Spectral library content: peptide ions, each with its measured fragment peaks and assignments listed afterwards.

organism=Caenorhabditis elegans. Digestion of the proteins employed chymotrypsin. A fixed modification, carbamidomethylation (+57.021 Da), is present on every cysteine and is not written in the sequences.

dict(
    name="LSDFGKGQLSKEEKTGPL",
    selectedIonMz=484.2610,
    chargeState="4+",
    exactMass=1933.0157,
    peaks={155.0817: (15, "internal GP"), 155.1180: 9, 157.0609: 31, 173.1287: (45, "a2"), 175.0714: (23, "internal SD-CO"), 186.0874: (20, "internal GQ"), 186.1238: (38, "internal GK"), 198.1238: (7, "internal SK-H2O"), 201.1235: (23, "b2"), 203.0664: (38, "internal SD"), 207.1130: 11, 215.1392: 11, 216.1344: (22, "internal SK"), 229.1548: (92, "y2"), 235.1079: (83, "internal DF-CO"), 240.1344: 15, 263.1032: (11, "internal DF"), 286.1765: (26, "y3"), 299.1717: (11, "internal GQL"), 333.1927: (12, "internal FGK"), 354.1781: 9, 369.1779: 8, 386.2037: (8, "internal GQLS"), 427.2664: (7, "internal KGQL"), 470.2253: 9, 488.2360: (15, "internal EEKT"), 515.3200: (32, "y5"), 518.2734: 11, 527.2472: 17, 545.2584: 10, 571.3206: 9, 626.3491: (10, "y6-H2O"), 631.3572: 12, 633.3004: 12, 699.4116: 11, 710.3782: 8, 720.3325: 26, 755.3940: (23, "y7-H2O"), 760.3852: 8, 773.4050: (70, "y7"), 833.4147: (15, "b8"), 884.4736: (8, "y8-NH3"), 901.4987: (62, "y8"), 920.4502: 7, 970.5214: (9, "y9-H2O"), 988.5312: (64, "y9"), 1058.5533: 8, 1085.5955: 10, 1101.6140: (25, "y10"), 1150.6204: 10, 1186.6440: 15, 1243.6653: 18, 1286.6968: (58, "y12"), 1333.6877: 9, 1390.7323: 10, 1414.7911: (23, "y13"), 1435.7688: 15, 1453.7994: (18, "y14-H2O"), 1471.8141: (100, "y14"), 1600.8728: (15, "y15-H2O"), 1618.8832: (69, "y15"), 1733.9110: (23, "y16"), 1802.9305: (13, "b17"), 1820.9415: (28, "y17")}
)
Certainty: very strong, 99%

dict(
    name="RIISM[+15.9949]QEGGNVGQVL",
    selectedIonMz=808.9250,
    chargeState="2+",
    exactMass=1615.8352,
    peaks={169.0606: 7, 186.0870: (32, "internal GQ"), 214.1182: (4, "internal NV"), 214.1548: 8, 228.1337: (4, "internal QV"), 229.0927: (10, "internal GGN"), 231.1702: (18, "y2"), 240.1340: 6, 242.1499: 5, 242.1978: (6, "a2"), 270.1922: (9, "b2"), 285.1557: (21, "internal VGQ"), 328.1617: (4, "internal GGNV"), 341.2183: (6, "y3-H2O"), 355.2814: (13, "a3"), 383.2765: (37, "b3"), 466.2377: (5, "b8++"), 470.3079: (9, "b4"), 494.7476: (4, "b9++"), 553.3455: (5, "b5-CH4SO"), 569.3043: 10, 578.7936: 4, 617.3442: (16, "b5"), 621.3008: (8, "b12-NH3++"), 653.3307: 5, 681.4045: (7, "b6-CH4SO"), 717.4060: (6, "a6"), 720.2600: 5, 745.4032: (19, "b6"), 782.4525: 8, 846.4511: (6, "a7"), 867.4661: (6, "b8-CH4SO"), 874.4455: (36, "b7"), 924.4904: (7, "b9-CH4SO"), 931.4662: (13, "b8"), 959.5255: 4, 988.4885: (23, "b9"), 1010.5383: 14, 1021.5049: 5, 1038.5319: (37, "b10-CH4SO"), 1057.5105: 7, 1058.5900: 6, 1072.6094: 4, 1074.5371: (8, "a10"), 1084.5210: (11, "b10-H2O"), 1102.5305: (100, "b10"), 1109.6044: 47, 1137.5988: (15, "b11-CH4SO"), 1143.6533: 6, 1166.6287: 7, 1171.6639: 8, 1173.6042: (35, "a11"), 1183.5868: (5, "b11-H2O"), 1194.6222: (28, "b12-CH4SO"), 1201.5990: (61, "b11"), 1258.6206: (38, "b12"), 1276.6956: 5, 1294.6847: 25, 1322.6802: (26, "b13-CH4SO"), 1358.6864: (11, "a13"), 1369.6534: (8, "b13-NH3"), 1375.7666: 5, 1386.6777: (21, "b13"), 1394.8109: 7}
)
Certainty: very strong, 99%

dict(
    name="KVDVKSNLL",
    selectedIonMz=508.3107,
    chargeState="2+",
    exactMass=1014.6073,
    peaks={101.1074: (4, "a1"), 129.1023: 100, 132.1021: (7, "y1"), 166.0865: 3, 183.1130: 6, 183.1495: 22, 200.1397: 7, 200.1761: (5, "a2"), 202.0826: 10, 210.1604: (6, "b2-H2O"), 211.1082: 4, 215.1030: 4, 228.1348: 4, 228.1710: (14, "b2"), 245.1863: (10, "y2"), 247.1116: 4, 263.1031: 5, 280.1296: 5, 285.1564: 6, 313.1512: 4, 315.1672: (8, "internal SNL"), 343.1982: (15, "b3"), 411.7418: 4, 412.2205: 5, 414.2722: 11, 430.2305: (6, "internal DVKS"), 459.2935: 3, 514.3359: 7, 526.2635: 3, 529.2993: 5, 542.3310: 5, 544.2737: 7, 570.3629: (6, "b5"), 574.3570: (17, "y5"), 612.3369: 4, 621.3734: 3, 622.3579: 3, 629.3631: 15, 640.3327: 5, 643.3427: 5, 649.3685: 7, 657.3577: 11, 673.4258: (11, "y6"), 726.4163: 4, 728.4321: 9, 736.4009: 4, 738.4158: 3, 753.4258: (3, "b7-H2O"), 754.4113: (14, "b7-NH3"), 756.4265: 8, 761.4213: 7, 771.4353: (15, "b7"), 788.4528: (23, "y7"), 793.4847: 3, 839.5013: 23, 847.5063: 3, 849.4828: 9, 856.5274: 43, 866.5105: (4, "b8-H2O"), 883.5264: 21, 887.5205: (10, "y8"), 902.5327: 4, 969.6119: 4, 998.5907: 8}
)
Certainty: very strong, 99%

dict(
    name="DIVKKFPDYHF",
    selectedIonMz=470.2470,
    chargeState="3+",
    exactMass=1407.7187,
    peaks={129.1024: 41, 136.0760: (2, "imm. Y"), 141.1025: 4, 156.0770: 2, 156.1022: 6, 166.0866: (9, "y1"), 183.1131: 5, 185.1652: 2, 201.1238: (100, "a2"), 213.0874: (5, "internal PD"), 222.1606: 2, 226.1556: 3, 228.1711: (8, "internal VK"), 229.1188: (16, "b2"), 231.1498: 4, 248.1764: (2, "internal KF-CO"), 257.1405: 2, 257.1979: (7, "internal KK"), 273.1354: (4, "internal YH-CO"), 276.1711: (2, "internal KF"), 284.1035: 3, 285.1354: (4, "y2-H2O"), 301.1304: (13, "internal YH"), 303.1460: (25, "y2"), 319.1407: 2, 328.1873: (2, "b3"), 356.2664: (3, "internal VKK"), 360.1561: (2, "internal FPD"), 376.1515: (7, "internal PDY"), 376.2719: 2, 386.2558: 2, 398.1469: 2, 404.2666: (4, "internal KKF"), 416.1575: (5, "internal DYH"), 432.2622: 2, 444.1528: 3, 466.2098: (15, "y3"), 475.3404: 4, 485.2156: 11, 485.3248: 3, 495.2248: 2, 503.3354: (6, "internal VKKF"), 513.2104: (14, "internal PDYH"), 531.2209: 4, 581.2369: (8, "y4"), 584.3781: (2, "b5"), 616.3457: 2, 632.2845: 4, 660.2789: (8, "y5-H2O"), 678.2894: (37, "y5"), 703.4518: (4, "a6"), 713.4376: (2, "b6-H2O"), 731.4470: (3, "b6"), 760.3804: 2, 788.3749: 4, 825.3581: (13, "y6"), 888.4736: 4, 916.4692: 4, 953.4528: (10, "y7"), 987.5433: 5, 1015.5388: 2, 1081.5497: (6, "y8"), 1180.6187: (3, "y9"), 1215.6548: 2}
)
Certainty: very strong, 99%